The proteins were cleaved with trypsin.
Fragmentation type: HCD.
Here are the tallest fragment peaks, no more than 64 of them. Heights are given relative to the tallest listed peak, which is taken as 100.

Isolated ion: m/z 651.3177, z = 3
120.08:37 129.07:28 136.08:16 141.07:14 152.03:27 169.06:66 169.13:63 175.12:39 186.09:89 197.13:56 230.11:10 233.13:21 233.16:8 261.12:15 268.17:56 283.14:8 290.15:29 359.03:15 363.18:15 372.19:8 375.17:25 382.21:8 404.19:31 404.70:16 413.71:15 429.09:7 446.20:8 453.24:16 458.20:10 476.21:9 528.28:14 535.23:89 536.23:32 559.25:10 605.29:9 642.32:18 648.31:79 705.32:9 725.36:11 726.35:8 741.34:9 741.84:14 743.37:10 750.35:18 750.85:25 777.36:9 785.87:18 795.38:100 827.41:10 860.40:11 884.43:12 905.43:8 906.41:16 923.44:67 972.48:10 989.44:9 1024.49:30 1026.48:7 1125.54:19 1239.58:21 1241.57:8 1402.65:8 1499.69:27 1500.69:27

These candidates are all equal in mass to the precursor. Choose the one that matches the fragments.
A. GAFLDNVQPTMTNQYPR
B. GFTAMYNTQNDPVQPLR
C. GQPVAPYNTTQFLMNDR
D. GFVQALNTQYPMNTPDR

Which one? C, GQPVAPYNTTQFLMNDR. Totals of matched b and y ions: 2 for A, 1 for B, 19 for C and 2 for D.

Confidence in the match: 99%
Interpreted peaks: [(175.12, "y(1)"), (290.15, "y(2)"), (404.19, "y(3)"), (535.23, "y(4)"), (648.31, "y(5)"), (795.38, "y(6)"), (923.44, "y(7)"), (1024.49, "y(8)"), (1125.54, "y(9)"), (1239.58, "y(10)"), (1402.65, "y(11)"), (1499.69, "y(12)"), (750.35, "y(12)(2+)"), (785.87, "y(13)(2+)"), (186.09, "b(2)"), (283.14, "b(3)"), (382.21, "b(4)"), (453.24, "b(5)"), (827.41, "b(8)"), (905.43, "y(7)-H2O"), (906.41, "y(7)-NH3"), (741.34, "y(12)-H2O(2+)"), (741.84, "y(12)-NH3(2+)"), (169.06, "b(2)-NH3"), (169.13, "internal PV-CO"), (197.13, "internal PV"), (230.11, "internal TQ"), (233.13, "internal PY-CO"), (261.12, "internal PY"), (268.17, "internal PVA"), (375.17, "internal PYN"), (476.21, "internal PYNT"), (528.28, "internal PVAPY"), (642.32, "internal PVAPYN"), (705.32, "internal PYNTTQ"), (120.08, "imm F"), (136.08, "imm Y"), (750.85, "y(12)(2+) 13C"), (1500.69, "y(12) 13C")]